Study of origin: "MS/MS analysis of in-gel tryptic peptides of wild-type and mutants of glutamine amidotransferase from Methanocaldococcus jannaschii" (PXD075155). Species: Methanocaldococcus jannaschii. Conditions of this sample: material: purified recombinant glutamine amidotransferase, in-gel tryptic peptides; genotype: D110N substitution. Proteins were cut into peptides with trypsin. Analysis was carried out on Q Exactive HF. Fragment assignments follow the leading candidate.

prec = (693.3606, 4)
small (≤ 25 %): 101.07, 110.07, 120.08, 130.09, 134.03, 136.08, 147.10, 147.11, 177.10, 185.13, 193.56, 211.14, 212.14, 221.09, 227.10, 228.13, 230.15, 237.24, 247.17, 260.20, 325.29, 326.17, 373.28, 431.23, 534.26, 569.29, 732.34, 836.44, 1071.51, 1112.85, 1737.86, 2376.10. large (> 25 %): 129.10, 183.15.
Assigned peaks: y1 (147.11), y2 (260.20), y3 (373.28), y7 (836.44), b2 (230.15), y1-H2O (129.10), y1-NH3 (130.09), b2-H2O (212.14), int PEV (326.17), int PEVAH (534.26), imm. Q (101.07), imm. H (110.07), imm. F (120.08), imm. Y (136.08)
Possible sequences: {"TKPIYGVQFHPEVAHTEYGNEILK": 0.60}
Observed mass: 2769.413 Da